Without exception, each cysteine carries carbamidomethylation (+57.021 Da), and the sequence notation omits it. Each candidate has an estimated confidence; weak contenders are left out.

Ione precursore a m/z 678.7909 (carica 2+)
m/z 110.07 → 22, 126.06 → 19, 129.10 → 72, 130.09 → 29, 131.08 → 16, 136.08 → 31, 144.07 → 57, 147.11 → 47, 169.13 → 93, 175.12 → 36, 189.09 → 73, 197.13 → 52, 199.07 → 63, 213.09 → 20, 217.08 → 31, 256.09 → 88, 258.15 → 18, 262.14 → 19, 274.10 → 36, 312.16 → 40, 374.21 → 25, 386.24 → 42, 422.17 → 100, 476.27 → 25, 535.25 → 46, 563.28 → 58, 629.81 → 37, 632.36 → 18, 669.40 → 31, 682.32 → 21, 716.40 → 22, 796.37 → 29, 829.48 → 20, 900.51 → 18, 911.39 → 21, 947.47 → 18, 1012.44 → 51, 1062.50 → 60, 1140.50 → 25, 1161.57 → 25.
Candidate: DTGATDNFICDK, probability 99%
Modified residues: only the fixed ones
Molecular formula: C55H85N15O23S
Precursor mass error: +0.7 ppm
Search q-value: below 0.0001
From protein: ABC transporter substrate-binding protein (OGH68_27020, A0ABY6IFP2)
Position in protein: 490-501
Protein's organism: Streptomyces peucetius
Neutral mass: 1355.567 Da
Order not shown by the fragments: D1-T2
Ion assignments:
m/z 110.07 → 22 "n/a", 126.06 → 19 "n/a", 129.10 → 72 "y1-H2O+", 130.09 → 29 "y1-NH3+", 131.08 → 16 "n/a", 136.08 → 31 "n/a", 144.07 → 57 "n/a", 147.11 → 47 "y1+", 169.13 → 93 "n/a", 175.12 → 36 "n/a", 189.09 → 73 "a2+", 197.13 → 52 "n/a", 199.07 → 63 "b2-H2O+", 213.09 → 20 "n/a", 217.08 → 31 "b2+", 256.09 → 88 "b3-H2O+", 258.15 → 18 "n/a", 262.14 → 19 "y2+", 274.10 → 36 "b3+", 312.16 → 40 "n/a", 374.21 → 25 "n/a", 386.24 → 42 "n/a", 422.17 → 100 "y3+", 476.27 → 25 "n/a", 535.25 → 46 "y4+", 563.28 → 58 "n/a", 629.81 → 37 "n/a", 632.36 → 18 "n/a", 669.40 → 31 "n/a", 682.32 → 21 "y5+", 716.40 → 22 "n/a", 796.37 → 29 "y6+", 829.48 → 20 "n/a", 900.51 → 18 "n/a", 911.39 → 21 "y7+", 947.47 → 18 "n/a", 1012.44 → 51 "y8+", 1062.50 → 60 "n/a", 1140.50 → 25 "y10+", 1161.57 → 25 "n/a".

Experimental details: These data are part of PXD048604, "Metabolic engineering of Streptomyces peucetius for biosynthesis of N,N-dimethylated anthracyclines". Taxonomy: Streptomyces peucetius subsp. caesius. The protein sample was treated with trypsin for digestion. Spectra were acquired by HCD fragmentation; the instrument was Q Exactive HF.